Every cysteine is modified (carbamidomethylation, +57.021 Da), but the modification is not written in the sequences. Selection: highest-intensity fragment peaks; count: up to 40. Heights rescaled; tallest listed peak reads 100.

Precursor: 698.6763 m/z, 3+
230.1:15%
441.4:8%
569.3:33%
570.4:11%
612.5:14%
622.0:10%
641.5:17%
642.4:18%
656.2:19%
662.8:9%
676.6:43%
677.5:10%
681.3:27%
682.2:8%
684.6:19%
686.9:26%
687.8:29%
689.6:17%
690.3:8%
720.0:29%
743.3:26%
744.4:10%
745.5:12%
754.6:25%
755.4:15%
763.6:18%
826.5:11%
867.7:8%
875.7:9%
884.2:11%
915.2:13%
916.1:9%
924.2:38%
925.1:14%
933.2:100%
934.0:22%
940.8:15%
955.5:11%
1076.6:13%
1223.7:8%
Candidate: DVLSAIKDYAFQSSPQNPN [almost certain, 99%]
Modified residues: none
Elemental formula: C92H140N24O32
Precursor mass error: +0.2 ppm
Peptide ends: one end was not made by the enzyme
Order not shown by the fragments: D1-V2, S4-A10, P15-N17, P18-N19
Identified fragments:
230.1 → y2
569.3 → y5
743.3 → y7
884.2 → y16++
940.8 → y17++
1076.6 → b10
1223.7 → b11
612.5 → b11++
676.6 → b12++
720.0 → b13++
763.6 → b14++
933.2 → b17++
754.6 → b14-H2O++
924.2 → b17-H2O++
570.4 → y5 13C
744.4 → y7 13C

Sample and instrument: In terms of species, the sample is from Magallana gigas. Experimental condition: material: gill mitochondria; extract: phosphoprotein-enriched mitochondrial proteins. Protease for the digest: trypsin. The experiment used CID for fragmentation. Fragment masses are of low resolution, good to about 0.5 m/z.